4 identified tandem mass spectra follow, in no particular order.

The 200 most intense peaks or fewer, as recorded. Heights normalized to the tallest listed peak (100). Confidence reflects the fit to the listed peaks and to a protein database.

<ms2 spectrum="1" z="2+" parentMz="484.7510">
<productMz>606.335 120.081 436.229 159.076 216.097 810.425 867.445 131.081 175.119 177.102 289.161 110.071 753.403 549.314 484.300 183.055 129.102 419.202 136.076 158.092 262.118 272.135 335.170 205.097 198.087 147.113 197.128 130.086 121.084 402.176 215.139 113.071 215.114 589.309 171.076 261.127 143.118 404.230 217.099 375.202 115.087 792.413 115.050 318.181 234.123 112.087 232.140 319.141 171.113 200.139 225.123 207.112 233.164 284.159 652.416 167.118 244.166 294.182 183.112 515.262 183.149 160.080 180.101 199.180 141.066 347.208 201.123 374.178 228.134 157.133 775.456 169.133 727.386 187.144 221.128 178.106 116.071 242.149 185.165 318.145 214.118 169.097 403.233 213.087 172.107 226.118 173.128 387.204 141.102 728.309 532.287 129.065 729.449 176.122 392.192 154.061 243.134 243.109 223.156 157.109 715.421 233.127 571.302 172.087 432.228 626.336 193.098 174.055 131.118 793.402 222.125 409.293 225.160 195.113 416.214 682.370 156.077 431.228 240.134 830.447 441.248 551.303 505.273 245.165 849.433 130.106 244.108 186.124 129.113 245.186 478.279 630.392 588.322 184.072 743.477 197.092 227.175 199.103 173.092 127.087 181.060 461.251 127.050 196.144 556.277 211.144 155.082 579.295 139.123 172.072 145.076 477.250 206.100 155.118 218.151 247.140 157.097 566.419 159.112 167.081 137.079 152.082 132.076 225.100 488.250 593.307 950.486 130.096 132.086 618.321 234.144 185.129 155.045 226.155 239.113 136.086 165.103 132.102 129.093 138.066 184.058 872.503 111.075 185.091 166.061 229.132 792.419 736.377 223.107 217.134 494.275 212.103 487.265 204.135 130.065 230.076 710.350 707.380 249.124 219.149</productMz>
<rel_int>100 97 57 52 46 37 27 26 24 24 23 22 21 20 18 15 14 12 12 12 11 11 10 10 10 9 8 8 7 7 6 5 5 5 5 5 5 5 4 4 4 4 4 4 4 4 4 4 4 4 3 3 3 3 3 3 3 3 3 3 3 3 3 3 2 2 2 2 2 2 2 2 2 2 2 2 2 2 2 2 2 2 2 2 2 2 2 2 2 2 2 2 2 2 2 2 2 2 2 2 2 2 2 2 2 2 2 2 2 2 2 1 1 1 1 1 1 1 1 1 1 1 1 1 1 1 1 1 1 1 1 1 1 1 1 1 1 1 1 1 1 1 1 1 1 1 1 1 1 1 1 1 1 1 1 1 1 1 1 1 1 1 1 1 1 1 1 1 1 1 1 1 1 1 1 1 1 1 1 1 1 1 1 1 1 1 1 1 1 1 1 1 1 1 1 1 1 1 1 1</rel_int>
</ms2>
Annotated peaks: 175.119 = y1 +R | 232.140 = y2 +G | 289.161 = y3 +G | 436.229 = y4 +F | 549.314 = y5 +L | 606.335 = y6 +G | 753.403 = y7 +F | 810.425 = y8 +G | 867.445 = y9 +G | 159.076 = b2 +TG | 216.097 = b3 +G | 157.109 = y1-H2O | 158.092 = y1-NH3 | 215.114 = y2-NH3 | 272.135 = y3-NH3 | 419.202 = y4-NH3 | 532.287 = y5-NH3 | 589.309 = y6-NH3 | 736.377 = y7-NH3 | 793.402 = y8-NH3 | 141.066 = b2-H2O | 198.087 = b3-H2O | 402.176 = b5-H2O | 515.262 = b6-H2O | 131.081 = a2 | 115.050 = GG internal | 143.118 = GL-CO internal | 171.113 = GL internal | 177.102 = GF-CO internal | 205.097 = GF internal | 262.118 = GGF internal | 318.181 = FGL internal | 319.141 = GGFG internal | 375.202 = GFGL internal | 112.087 = immonium R-NH3 | 120.081 = immonium F | 129.113 = immonium R | 121.084 = immonium F M+1 | 132.086 = a2 M+1 | 160.080 = b2 M+1 | 176.122 = y1 M+1 | 178.106 = GF-CO internal M+1 | 206.100 = GF internal M+1 | 217.099 = b3 M+1
First choice: TGGFGLFGGR
How sure: confident, 99%
Could also be: none close
Theoretical neutral mass: 967.4876 Da; Error: -0.1 ppm

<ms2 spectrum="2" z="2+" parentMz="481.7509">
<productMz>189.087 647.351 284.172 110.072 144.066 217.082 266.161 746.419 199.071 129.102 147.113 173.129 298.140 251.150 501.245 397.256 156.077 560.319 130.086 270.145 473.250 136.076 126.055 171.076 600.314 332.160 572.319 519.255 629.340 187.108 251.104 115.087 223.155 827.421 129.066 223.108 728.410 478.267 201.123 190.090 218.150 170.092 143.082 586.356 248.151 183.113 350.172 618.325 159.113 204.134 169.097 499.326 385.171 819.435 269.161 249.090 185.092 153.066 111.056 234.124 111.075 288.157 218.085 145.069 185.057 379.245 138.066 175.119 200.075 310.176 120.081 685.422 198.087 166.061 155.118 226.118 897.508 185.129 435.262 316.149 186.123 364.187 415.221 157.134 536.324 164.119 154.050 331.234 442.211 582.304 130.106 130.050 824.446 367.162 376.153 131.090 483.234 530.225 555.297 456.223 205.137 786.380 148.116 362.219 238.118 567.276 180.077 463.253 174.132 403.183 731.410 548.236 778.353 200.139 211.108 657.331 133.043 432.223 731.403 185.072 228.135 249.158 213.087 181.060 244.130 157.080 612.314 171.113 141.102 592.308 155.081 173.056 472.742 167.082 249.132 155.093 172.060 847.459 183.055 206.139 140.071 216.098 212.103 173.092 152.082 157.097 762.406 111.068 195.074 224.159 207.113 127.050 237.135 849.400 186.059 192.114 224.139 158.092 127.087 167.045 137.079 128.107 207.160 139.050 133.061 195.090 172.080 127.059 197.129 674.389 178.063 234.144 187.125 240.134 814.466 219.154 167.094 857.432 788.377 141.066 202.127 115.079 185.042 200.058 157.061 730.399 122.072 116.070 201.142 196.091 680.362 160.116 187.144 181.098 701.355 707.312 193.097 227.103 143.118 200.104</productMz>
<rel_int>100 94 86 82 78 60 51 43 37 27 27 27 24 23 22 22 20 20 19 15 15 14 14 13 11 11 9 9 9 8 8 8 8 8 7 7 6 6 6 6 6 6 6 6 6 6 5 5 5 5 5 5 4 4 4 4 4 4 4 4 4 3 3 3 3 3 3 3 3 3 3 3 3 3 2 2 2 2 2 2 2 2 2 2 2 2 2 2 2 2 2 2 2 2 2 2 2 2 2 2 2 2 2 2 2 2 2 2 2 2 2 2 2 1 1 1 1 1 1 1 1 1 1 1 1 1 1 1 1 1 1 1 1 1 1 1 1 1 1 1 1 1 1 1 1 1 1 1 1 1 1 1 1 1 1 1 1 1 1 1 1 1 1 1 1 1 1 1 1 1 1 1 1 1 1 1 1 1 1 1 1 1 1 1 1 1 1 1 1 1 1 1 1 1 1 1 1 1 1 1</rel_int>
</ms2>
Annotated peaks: 147.113 = y1 +K | 284.172 = y2 +H | 397.256 = y3 +L | 560.319 = y4 +Y | 647.351 = y5 +S | 746.419 = y6 +V | 217.082 = b2 +DT | 316.149 = b3 +V | 403.183 = b4 +S | 129.102 = y1-H2O | 130.086 = y1-NH3 | 266.161 = y2-H2O | 379.245 = y3-H2O | 629.340 = y5-H2O | 728.410 = y6-H2O | 199.071 = b2-H2O | 298.140 = b3-H2O | 385.171 = b4-H2O | 548.236 = b5-H2O | 189.087 = a2 | 288.157 = a3 | 472.742 = prec-H2O^2+ | 159.113 = VS-CO internal | 169.097 = VS-H2O internal | 173.129 = TV-CO internal | 183.113 = TV-H2O internal | 187.108 = VS internal | 201.123 = TV internal | 223.108 = SY-CO internal | 223.155 = LH-CO internal | 251.104 = SY internal | 251.150 = LH internal | 332.160 = VSY-H2O internal | 350.172 = VSY internal | 364.187 = SYL internal | 463.253 = VSYL internal | 501.245 = SYLH internal | 110.072 = immonium H | 136.076 = immonium Y | 111.075 = immonium H M+1 | 130.106 = y1-H2O M+1 | 131.090 = y1-NH3 M+1 | 137.079 = immonium Y M+1 | 148.116 = y1 M+1 | 160.116 = VS-CO internal M+1 | 174.132 = TV-CO internal M+1 | 190.090 = a2 M+1 | 200.075 = b2-H2O M+1 | 202.127 = TV internal M+1 | 218.085 = b2 M+1 | 224.159 = LH-CO internal M+1
First choice: DTVSYLHK
How sure: confident, 99%
Could also be: none close
Theoretical neutral mass: 961.4869 Da; Error: +0.4 ppm

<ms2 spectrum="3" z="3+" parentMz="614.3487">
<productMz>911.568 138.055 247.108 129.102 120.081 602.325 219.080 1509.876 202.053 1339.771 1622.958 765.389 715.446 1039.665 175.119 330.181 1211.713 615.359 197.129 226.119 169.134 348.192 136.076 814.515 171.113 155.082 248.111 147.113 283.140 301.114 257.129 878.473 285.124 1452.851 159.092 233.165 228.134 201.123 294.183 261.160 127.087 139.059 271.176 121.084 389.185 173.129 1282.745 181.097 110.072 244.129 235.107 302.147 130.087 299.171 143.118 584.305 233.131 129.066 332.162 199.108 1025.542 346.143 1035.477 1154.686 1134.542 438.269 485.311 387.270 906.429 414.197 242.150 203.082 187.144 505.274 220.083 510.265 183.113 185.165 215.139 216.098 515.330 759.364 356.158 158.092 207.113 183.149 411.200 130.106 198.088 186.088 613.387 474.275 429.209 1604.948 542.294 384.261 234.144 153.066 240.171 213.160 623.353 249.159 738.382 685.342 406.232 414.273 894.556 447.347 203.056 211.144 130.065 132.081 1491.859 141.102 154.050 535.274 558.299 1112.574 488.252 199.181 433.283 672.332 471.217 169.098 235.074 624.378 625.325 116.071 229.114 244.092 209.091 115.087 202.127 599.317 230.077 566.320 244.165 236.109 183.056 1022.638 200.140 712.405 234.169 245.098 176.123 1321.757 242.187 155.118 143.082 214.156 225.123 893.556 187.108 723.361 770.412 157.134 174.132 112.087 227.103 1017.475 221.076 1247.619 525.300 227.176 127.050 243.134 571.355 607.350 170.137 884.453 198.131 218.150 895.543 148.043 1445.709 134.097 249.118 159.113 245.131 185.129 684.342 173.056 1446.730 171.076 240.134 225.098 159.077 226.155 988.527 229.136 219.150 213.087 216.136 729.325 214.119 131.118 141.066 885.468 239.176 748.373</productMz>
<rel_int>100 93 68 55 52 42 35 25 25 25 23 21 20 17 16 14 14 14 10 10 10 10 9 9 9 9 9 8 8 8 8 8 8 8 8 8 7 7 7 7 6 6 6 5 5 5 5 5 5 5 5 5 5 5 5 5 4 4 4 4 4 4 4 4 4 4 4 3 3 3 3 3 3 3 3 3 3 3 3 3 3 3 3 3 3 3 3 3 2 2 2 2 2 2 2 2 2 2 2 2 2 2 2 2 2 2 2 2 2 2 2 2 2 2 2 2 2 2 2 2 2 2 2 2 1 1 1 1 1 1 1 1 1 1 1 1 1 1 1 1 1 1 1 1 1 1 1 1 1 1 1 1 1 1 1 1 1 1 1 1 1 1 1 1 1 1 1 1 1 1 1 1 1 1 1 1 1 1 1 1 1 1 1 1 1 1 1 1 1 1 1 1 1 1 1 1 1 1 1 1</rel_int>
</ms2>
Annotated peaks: 175.119 = y1 +R | 387.270 = y3 +VL | 515.330 = y4 +Q | 715.446 = y6 +LS | 814.515 = y7 +V | 911.568 = y8 +P | 1039.665 = y9 +K | 1154.686 = y10 +D | 1211.713 = y11 +G | 1282.745 = y12 +A | 1339.771 = y13 +G | 1452.851 = y14 +L | 1509.876 = y15 +G | 1622.958 = y16 +L | 219.080 = b2 +AM[Oxidation] | 332.162 = b3 +L | 389.185 = b4 +G | 158.092 = y1-NH3 | 271.176 = y2-NH3 | 893.556 = y8-H2O | 1022.638 = y9-NH3 | 1321.757 = y13-H2O | 1491.859 = y15-H2O | 1604.948 = y16-H2O | 155.082 = b2-CH4SO | 438.269 = b5-CH4SO | 623.353 = b8-CH4SO | 738.382 = b9-CH4SO | 186.088 = GAG internal | 228.134 = GLG internal | 242.150 = LGA internal | 244.092 = AGD internal | 299.171 = GLGA internal | 301.114 = GAGD internal | 525.300 = PVLSQ internal | 112.087 = immonium R-NH3 | 176.123 = y1 M+1 | 220.083 = b2 M+1 | 229.136 = GLG internal M+1
First choice: AM[Oxidation]LGLGAGDKPVLSQVLR
How sure: confident, 99%
Could also be: none close
Theoretical neutral mass: 1840.0241 Da; Error: +0.1 ppm

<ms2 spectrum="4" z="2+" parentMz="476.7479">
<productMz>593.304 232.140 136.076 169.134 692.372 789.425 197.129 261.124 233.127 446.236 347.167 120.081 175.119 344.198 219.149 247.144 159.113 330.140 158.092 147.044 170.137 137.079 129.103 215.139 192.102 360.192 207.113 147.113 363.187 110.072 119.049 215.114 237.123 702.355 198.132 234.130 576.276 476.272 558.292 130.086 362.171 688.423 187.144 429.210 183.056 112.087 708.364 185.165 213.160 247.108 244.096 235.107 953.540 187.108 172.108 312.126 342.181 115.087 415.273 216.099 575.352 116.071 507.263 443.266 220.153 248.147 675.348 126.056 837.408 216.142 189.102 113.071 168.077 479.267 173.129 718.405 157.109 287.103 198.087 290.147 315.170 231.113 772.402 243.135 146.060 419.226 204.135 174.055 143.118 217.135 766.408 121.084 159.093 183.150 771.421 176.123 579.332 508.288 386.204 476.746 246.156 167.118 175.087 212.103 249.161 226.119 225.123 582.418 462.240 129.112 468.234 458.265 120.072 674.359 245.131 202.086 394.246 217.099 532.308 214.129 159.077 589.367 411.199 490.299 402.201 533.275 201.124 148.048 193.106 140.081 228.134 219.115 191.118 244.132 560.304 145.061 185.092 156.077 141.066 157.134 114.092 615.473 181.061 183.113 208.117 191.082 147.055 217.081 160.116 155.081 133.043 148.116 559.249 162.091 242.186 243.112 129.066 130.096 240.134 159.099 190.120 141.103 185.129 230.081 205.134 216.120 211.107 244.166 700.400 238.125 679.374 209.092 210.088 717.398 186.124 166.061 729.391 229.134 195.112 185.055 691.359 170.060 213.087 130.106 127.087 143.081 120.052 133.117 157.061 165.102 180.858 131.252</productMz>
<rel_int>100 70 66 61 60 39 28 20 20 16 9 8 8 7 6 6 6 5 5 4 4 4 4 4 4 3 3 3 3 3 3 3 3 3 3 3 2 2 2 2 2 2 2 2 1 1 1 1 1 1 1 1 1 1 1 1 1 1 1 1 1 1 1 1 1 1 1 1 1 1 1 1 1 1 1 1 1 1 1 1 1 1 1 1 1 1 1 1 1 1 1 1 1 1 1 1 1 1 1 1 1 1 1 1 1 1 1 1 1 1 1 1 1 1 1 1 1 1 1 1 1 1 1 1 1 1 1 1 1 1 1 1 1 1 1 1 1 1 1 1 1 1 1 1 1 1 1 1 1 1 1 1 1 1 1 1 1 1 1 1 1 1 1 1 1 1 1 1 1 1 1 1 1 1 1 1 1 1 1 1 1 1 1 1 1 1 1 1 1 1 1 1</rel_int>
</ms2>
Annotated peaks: 175.119 = y1 +R | 232.140 = y2 +G | 347.167 = y3 +D | 446.236 = y4 +V | 593.304 = y5 +F | 692.372 = y6 +V | 789.425 = y7 +P | 261.124 = b2 +YP | 360.192 = b3 +V | 507.263 = b4 +F | 157.109 = y1-H2O | 158.092 = y1-NH3 | 214.129 = y2-H2O | 215.114 = y2-NH3 | 330.140 = y3-NH3 | 429.210 = y4-NH3 | 576.276 = y5-NH3 | 674.359 = y6-H2O | 675.348 = y6-NH3 | 771.421 = y7-H2O | 772.402 = y7-NH3 | 243.112 = b2-H2O | 342.181 = b3-H2O | 233.127 = a2 | 479.267 = a4 | 468.234 = prec-NH3^2+ | 476.746 = prec^2+ | 169.134 = PV-CO internal | 197.129 = PV internal | 219.149 = VF-CO internal | 247.144 = VF internal | 344.198 = PVF internal | 362.171 = FVD internal | 443.266 = PVFV internal | 558.292 = PVFVD internal | 112.087 = immonium R-NH3 | 120.081 = immonium F | 129.112 = immonium R | 136.076 = immonium Y | 121.084 = immonium F M+1 | 137.079 = immonium Y M+1 | 170.137 = PV-CO internal M+1 | 176.123 = y1 M+1 | 198.132 = PV internal M+1 | 220.153 = VF-CO internal M+1 | 234.130 = a2 M+1 | 248.147 = VF internal M+1
First choice: YPVFVDGR
How sure: confident, 99%
Could also be: none close
Theoretical neutral mass: 951.4814 Da; Error: -0.2 ppm

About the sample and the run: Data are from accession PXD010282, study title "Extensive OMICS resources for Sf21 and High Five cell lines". Species in the dataset: Spodoptera frugiperda and Trichoplusia ni. The digesting enzyme was trypsin. The peak lists were processed by MaxQuant, which moves fragments of known charge to their 1+ m/z.